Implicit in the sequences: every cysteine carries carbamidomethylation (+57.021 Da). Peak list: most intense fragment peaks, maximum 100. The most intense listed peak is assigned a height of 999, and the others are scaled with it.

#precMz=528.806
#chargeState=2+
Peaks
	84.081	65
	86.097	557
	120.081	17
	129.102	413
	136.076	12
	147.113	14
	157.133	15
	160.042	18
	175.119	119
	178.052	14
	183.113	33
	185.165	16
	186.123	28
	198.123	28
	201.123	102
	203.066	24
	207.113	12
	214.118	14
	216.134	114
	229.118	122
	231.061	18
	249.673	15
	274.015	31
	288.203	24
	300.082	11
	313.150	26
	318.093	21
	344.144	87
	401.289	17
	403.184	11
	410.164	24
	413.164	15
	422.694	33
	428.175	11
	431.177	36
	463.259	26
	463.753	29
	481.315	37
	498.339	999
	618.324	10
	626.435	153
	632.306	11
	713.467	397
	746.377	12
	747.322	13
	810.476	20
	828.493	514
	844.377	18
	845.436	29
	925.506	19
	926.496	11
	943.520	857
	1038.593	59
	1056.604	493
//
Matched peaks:
175.119	y1
288.203	y2
401.289	y3
498.339	y4
249.673	y4(2+)
626.435	y5
713.467	y6
828.493	y7
943.520	y8
229.118	b2
344.144	b3
431.177	b4
481.315	y4-17
810.476	y7-18
925.506	y8-18
926.496	y8-17
463.259	y8-18(2+)
463.753	y8-17(2+)
413.164	b4-18
201.123	a2
403.184	a4
1056.604	p
198.123	int SK-18
203.066	int DS
216.134	int SK
231.061	int DD
300.082	int DDS-18
318.093	int DDS
84.081	K-17 immonium
86.097	L/I immonium
Possible sequences:
- IDDSKPILR [99%]
PTMs: none
Elemental formula: C46H81N13O15
Matched intensity: 85%
Backbone bonds with an ion: 8 of 8
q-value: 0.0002
Source protein: Gliding motility-associated C-terminal domain-containing protein (SAMN05444388_101192, A0A1M5G014)
Position in protein: 387-395
Measured neutral mass: 1055.597 Da

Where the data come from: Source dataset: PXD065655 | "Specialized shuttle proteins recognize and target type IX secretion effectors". The sample was taken from Flavobacterium johnsoniae. Conditions of this sample: strain: CJ1827 (streptomycin-resistant derivative of ATCC 17061); material: cell lysate; medium: Casitone Yeast Extract (CYE); extract: anti-GFP co-immunoprecipitation after DSSO cross-linking. Proteins were proteolysed with trypsin. Measurements were performed with Q Exactive Plus as the instrument. These are deconvoluted peaks, so an ion of higher charge, the precursor included, can appear at its 1+ m/z.